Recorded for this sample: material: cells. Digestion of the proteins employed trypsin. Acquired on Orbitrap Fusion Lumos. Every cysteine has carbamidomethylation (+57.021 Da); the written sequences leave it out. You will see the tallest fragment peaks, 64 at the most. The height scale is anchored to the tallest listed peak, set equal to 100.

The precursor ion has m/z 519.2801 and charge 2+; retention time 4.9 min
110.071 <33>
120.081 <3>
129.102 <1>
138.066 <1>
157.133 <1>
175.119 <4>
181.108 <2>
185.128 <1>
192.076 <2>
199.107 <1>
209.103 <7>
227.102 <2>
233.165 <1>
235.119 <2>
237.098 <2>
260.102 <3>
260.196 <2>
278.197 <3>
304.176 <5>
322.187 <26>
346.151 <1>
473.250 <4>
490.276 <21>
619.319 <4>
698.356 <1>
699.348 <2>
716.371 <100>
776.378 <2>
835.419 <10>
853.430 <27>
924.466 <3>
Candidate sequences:
- IAHPEPAFR | 0.99
Modifications: none
Molecular formula: C48H72N14O12
Calculated monoisotopic mass: 1036.5454 Da
Precursor mass error: +0.2 ppm
Bonds covered: 7 of 8
Order taken from the database: P6-A7
Identified fragments: imm(H) = 110.071, imm(F) = 120.081, a2 = 157.133, y1 = 175.119, internal AH-CO = 181.108, b2 = 185.128, internal PE-CO = 199.107, internal AH = 209.103, internal PE = 227.102, internal HP = 235.119, b3-H2O = 304.176, b3 = 322.187, y4-NH3 = 473.250, y4 = 490.276, y5 = 619.319, b7-H2O = 698.356, y6-NH3 = 699.348, b7 = 716.371, y7-H2O = 835.419, y7 = 853.430, y8 = 924.466